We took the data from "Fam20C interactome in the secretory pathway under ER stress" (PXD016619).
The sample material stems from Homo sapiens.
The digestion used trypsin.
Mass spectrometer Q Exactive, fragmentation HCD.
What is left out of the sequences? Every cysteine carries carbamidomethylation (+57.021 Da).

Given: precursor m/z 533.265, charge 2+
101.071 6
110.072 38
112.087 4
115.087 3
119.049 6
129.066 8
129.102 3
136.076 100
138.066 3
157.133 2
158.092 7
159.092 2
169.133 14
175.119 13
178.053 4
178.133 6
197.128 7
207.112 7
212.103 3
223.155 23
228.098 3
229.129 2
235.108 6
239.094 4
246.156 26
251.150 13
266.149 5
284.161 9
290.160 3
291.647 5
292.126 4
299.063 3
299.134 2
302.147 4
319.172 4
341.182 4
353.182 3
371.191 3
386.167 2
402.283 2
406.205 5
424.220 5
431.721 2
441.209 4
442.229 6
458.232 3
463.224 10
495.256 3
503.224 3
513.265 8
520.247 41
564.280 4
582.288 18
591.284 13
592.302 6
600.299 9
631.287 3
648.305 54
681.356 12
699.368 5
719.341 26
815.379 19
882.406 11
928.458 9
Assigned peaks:
* 110.07 = imm H
* 246.16 = y2
* 223.16 = a2
* 815.38 = y7
* 251.15 = b2
* 175.12 = y1
* 928.46 = y8
* 158.09 = y1-NH3
* 112.09 = imm R-NH3
* 441.21 = y4-NH3
* 290.16 = b3-H2O
* 458.23 = y4
* 159.09 = imm W
* 229.13 = y2-NH3
Top hit: HLGWNPDAR
How sure: confident
Monoisotopic mass: 1064.5152 Da
Intensity explained: 26%
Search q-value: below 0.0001
Source protein: Glycosyltransferase 8 domain-containing protein 2 (GLT8D2, Q9H1C3)
Organism: Homo sapiens